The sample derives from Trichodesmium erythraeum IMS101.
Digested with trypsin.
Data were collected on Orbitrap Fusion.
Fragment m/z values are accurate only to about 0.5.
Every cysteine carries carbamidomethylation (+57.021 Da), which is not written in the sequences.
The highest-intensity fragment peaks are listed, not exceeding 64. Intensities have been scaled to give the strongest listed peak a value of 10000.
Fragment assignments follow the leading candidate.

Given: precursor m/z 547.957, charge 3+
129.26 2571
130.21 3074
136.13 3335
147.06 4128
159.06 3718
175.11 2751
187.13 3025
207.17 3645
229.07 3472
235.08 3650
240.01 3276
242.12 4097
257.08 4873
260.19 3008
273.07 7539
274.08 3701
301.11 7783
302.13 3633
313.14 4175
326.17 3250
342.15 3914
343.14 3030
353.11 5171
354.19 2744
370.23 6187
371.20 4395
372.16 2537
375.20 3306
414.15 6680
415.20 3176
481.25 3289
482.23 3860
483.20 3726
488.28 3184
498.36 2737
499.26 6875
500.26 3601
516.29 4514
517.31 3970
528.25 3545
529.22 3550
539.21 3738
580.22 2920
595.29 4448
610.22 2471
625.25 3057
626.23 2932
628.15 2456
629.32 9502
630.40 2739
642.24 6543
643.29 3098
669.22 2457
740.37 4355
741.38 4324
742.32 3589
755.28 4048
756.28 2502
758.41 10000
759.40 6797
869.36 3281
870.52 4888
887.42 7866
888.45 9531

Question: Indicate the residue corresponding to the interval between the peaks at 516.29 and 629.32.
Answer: The match is leucine or isoleucine (L/I): gap 113.03, residue mass 113.08.

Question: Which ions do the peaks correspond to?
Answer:
147.06,y1 +K
260.19,y2 +L
516.29,y4 +QQ
629.32,y5 +I
758.41,y6 +E
887.42,y7 +E
301.11,b2 +NW
414.15,b3 +I
528.25,b4 +N
642.24,b5 +N
755.28,b6 +L
628.15,b10++
242.12,y2-H2O
370.23,y3-H2O
498.36,b8-H2O++
273.07,a2
159.06,imm(W)
630.40,y5 M+1
643.29,b5 M+1
756.28,b6 M+1

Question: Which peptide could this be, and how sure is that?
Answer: NWINNLEEIQQLK
Match probability: 0.99
Could also be: none

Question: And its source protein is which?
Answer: Alpha-1,4 glucan phosphorylase (Tery_0218, Q119W7), residues 510 to 522.